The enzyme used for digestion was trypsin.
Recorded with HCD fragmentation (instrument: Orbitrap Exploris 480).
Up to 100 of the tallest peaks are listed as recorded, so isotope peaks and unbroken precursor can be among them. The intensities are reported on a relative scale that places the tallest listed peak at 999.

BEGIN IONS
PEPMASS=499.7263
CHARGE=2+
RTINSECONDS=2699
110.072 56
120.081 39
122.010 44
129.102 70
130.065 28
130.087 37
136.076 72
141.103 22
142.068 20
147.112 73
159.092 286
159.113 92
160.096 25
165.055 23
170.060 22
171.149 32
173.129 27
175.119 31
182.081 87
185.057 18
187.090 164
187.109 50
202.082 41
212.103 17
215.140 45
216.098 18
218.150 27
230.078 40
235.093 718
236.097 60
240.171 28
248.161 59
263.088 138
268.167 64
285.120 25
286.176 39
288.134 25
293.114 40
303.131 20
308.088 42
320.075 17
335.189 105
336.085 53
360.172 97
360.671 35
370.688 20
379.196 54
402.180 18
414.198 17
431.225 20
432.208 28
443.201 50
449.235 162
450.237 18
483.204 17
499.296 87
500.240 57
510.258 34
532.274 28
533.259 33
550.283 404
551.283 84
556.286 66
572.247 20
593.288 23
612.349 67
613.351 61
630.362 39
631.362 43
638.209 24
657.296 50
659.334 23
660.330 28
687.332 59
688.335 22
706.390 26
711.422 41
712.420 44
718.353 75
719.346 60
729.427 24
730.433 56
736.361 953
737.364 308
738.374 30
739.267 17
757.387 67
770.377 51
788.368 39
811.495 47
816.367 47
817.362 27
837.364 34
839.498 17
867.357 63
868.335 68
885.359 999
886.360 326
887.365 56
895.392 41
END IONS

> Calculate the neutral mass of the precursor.
Result 997.438 Da; calc: (m/z − 1.00728) × 2.

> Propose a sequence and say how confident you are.
IC[+45.9877]WTNSTK 0.99

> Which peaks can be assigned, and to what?
y7 = 885.359, y6 = 736.361, a2 = 235.093, y5 = 550.283, y7 M+1 = 886.360, y6 M+1 = 737.364, immonium W = 159.092, y4 = 449.235, b2 = 263.088, y3 = 335.189, y6-17^2 = 360.172, y5 M+1 = 551.283, y6-18 = 718.353, y1 = 147.112, y1-18 = 129.102, y7-17 = 868.335, a2 M+1 = 236.097, y2 = 248.161, y7 M+2 = 887.365, int C[+45.9877]W = 336.085, int C[+45.9877]W-28 = 308.088, int NS = 202.082, y1-17 = 130.087, y6-17^2 M+1 = 360.671, y5-17 = 533.259, y6 M+2 = 738.374, y5-18 = 532.274, y4-17 = 432.208, int TNS-18 = 285.120, immonium W M+1 = 160.096, int WT = 288.134, int TNS = 303.131, y4-18 = 431.225, y4 M+1 = 450.237, int TN = 216.098, int WTN = 402.180

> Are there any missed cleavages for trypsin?
It has none.

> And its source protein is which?
Amine oxidase [flavin-containing] B (Maob, P19643), residues 155 to 162.

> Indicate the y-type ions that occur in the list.
y1, y2, y3, y4, y5, y6 and y7.